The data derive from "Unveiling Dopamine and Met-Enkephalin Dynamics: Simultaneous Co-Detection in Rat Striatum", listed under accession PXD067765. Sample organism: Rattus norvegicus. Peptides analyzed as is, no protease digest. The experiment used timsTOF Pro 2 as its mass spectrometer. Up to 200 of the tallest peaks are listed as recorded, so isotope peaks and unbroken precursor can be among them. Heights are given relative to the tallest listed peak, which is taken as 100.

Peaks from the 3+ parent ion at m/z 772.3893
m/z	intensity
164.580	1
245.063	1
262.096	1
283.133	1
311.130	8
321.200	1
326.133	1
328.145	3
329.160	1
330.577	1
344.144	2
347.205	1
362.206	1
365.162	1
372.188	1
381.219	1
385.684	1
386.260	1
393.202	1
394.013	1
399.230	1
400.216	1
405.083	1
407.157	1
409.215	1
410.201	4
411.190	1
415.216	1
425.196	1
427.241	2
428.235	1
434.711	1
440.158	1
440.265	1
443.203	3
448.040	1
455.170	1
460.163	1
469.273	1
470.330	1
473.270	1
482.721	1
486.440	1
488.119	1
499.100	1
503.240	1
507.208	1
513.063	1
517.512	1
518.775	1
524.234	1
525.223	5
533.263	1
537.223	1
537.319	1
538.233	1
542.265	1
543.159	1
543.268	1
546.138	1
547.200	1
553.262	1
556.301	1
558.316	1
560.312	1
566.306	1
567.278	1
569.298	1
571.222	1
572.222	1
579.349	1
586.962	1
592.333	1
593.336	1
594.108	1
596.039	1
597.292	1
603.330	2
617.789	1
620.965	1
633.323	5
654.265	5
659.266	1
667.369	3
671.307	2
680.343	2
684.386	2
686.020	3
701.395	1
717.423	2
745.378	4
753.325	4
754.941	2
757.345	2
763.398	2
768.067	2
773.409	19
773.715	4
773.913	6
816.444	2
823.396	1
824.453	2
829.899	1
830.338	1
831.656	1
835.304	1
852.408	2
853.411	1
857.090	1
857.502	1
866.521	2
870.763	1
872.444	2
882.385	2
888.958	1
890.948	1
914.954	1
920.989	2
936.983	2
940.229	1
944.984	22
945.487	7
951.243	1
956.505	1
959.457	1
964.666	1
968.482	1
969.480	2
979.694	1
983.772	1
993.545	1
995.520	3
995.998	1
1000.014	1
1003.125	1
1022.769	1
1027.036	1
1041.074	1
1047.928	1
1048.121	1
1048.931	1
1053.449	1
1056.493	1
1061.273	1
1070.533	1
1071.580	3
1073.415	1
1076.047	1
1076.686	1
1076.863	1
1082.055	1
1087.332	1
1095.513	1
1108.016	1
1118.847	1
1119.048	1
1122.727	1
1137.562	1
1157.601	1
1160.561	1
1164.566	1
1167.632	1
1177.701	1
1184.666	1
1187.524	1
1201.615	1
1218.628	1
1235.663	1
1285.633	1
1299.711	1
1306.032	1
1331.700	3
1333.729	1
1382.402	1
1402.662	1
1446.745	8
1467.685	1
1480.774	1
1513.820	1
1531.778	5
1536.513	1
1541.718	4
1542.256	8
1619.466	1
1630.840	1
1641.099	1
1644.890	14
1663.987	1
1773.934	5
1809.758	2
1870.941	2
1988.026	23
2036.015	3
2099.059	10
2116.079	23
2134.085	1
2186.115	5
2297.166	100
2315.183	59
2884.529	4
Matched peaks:
  311.130 b3-NH3+
  326.133 internal VDE-H2O
  344.144 internal VDE
  400.216 y7-NH3++
  409.215 b4-H2O+
  410.201 b4-NH3+
  524.234 b5-H2O+
  525.223 b5-NH3+
  542.265 b5+
  543.268 b5+ iso1
  603.330 y5+
  654.265 b6-NH3+
  671.307 b6+
  684.386 y6-H2O+
  753.325 b7-NH3+
  816.444 y7+
  852.408 b8-NH3+
  853.411 b8-NH3+ iso1
  944.984 y16++
  945.487 y16++ iso1
  969.480 b17-H2O++
  1071.580 y9+
  1076.047 b19-NH3++
  1201.615 y10-NH3+
  1218.628 y10+
  1331.700 y11+
  1446.745 y12+
  1644.890 y14+
  1773.934 y15+
  1870.941 y16-H2O+
  1988.026 y17+
  2099.059 y18-NH3+
  2116.079 y18+
  2315.183 precursor+
Putative IDs:
  QAQVDEVVDIM[Oxidation]RVNVDKVLE [secure]
Mass error: -16.3 ppm | Cleavages seen: 11 of 19 | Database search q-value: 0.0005 | Protein match: Vesicle-associated membrane protein 2 (Vamp2, P63045) | Species: Rattus norvegicus | Neutral mass: 2314.146 Da | Order not shown by the fragments: Q1-A2, R12-V13, N14-V15, D16-E20